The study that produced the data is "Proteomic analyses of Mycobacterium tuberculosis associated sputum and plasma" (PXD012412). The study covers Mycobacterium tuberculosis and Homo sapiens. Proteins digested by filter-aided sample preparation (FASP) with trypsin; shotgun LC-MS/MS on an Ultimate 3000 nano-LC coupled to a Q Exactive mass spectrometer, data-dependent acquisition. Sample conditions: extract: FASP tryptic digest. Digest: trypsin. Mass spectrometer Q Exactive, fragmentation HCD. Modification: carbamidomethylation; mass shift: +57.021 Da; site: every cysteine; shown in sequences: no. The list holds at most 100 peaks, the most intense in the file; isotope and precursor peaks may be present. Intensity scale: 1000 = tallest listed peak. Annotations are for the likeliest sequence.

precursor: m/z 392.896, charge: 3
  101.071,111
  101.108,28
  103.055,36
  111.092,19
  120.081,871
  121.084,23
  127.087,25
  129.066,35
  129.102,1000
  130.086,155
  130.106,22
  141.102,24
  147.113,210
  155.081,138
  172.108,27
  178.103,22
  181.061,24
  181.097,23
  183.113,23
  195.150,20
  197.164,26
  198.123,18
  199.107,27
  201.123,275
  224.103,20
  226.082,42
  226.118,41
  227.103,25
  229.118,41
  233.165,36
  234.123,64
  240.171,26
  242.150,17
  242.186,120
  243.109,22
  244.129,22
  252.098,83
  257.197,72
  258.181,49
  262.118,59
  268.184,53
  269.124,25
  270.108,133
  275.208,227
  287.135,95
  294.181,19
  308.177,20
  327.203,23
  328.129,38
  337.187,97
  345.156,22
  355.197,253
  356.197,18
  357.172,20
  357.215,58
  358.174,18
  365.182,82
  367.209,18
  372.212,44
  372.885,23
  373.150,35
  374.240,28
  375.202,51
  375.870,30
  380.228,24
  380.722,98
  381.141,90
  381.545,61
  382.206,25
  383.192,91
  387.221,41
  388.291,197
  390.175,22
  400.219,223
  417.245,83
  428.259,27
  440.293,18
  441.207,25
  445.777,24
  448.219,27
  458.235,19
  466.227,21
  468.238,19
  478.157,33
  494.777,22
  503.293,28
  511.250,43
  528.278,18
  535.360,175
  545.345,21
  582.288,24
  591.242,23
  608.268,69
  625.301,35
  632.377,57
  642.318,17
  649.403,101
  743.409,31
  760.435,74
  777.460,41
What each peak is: y1 +K 147.113, y2 +K 275.208, y3 +L 388.291, y4 +F 535.360, y4²⁺ 268.184, y5 +N 649.403, y6 +Q 777.460, y7²⁺ +L 445.777, y8²⁺ +D 503.293, b1 +(carb)-K 172.108, b2 +D 287.135, b3 +L 400.219, b4 +Q 528.278, b5 +N 642.318, y1-H2O 129.102, y1-NH3 130.086, y2-H2O 257.197, y2-NH3 258.181, y5-NH3 632.377, y6-NH3 760.435, y6-NH3²⁺ 380.722, y8-NH3²⁺ 494.777, b2-H2O 269.124, b2-NH3 270.108, b3-H2O 382.206, b3-NH3 383.192, b4-NH3 511.250, prec-NH3³⁺ 387.221, internal DL-CO 201.123, internal DL 229.118, internal NF-CO 234.123, internal LQ 242.150, internal LK 242.186, internal QN 243.109, internal NF 262.118, internal NFL 375.202, internal QNF 390.175, Imm-Q 101.071, Imm-K 101.108, Imm-F 120.081, Imm-F isotope 121.084, y1-H2O isotope 130.106
Putative peptide: (carb)-KDLQNFLKK
Assignment confidence: fairly confident, 90%
Modified residues: carbamylation on the N-terminus; Calculated mass: 1175.6663 Da; Share of listed intensity explained: 69%; Bonds covered: 8 of 8; Protein match: Protein S100-A9 (S100A9, P06702); Neutral mass: 1175.666 Da; Stretches of unproven order: none